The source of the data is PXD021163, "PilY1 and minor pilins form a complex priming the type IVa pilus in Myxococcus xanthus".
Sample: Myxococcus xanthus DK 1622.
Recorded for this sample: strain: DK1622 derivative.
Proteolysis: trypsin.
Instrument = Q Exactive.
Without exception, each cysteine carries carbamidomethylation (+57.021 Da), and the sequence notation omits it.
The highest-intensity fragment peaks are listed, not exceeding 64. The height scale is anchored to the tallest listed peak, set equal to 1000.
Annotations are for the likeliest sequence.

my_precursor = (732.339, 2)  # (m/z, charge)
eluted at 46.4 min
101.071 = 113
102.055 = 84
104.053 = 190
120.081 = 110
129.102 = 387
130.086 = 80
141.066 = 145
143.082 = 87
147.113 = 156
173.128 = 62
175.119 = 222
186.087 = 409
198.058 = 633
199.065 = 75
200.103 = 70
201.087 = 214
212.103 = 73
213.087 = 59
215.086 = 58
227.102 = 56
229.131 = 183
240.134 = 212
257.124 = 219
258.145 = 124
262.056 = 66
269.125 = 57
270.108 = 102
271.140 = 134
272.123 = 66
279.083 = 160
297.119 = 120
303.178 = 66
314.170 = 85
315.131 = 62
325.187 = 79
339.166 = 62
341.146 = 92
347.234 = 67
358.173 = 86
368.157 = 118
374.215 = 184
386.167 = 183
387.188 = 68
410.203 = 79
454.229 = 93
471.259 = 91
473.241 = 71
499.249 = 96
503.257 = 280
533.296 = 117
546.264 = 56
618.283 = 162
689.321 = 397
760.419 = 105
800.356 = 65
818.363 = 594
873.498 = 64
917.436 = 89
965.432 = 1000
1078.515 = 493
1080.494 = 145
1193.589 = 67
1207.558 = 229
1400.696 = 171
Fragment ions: 101.07 immonium Q; 102.06 immonium E; 120.08 immonium F; 143.08 internal-AA; 175.12 y1; 186.09 b3; 200.10 internal-AQ; 201.09 internal-AE; 229.13 a4; 257.12 b4; 272.12 internal-AAE; 303.18 y2; 314.17 internal-AEL; 358.17 a5; 368.16 b5-H2O; 374.22 y3; 386.17 b5; 471.26 a6; 499.25 b6; 503.26 y4; 618.28 y5; 689.32 y6; 800.36 y7-H2O; 818.36 y7; 965.43 y8; 1078.52 y9; 1207.56 y10
Sequence: GGAAELFEADEAQR (0.99)
PTMs: none
Theoretical neutral mass: 1462.6688 Da
Share of listed intensity explained: 57%
Backbone bonds with an ion: 11 of 13
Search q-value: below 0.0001
Neutral mass: 1462.663 Da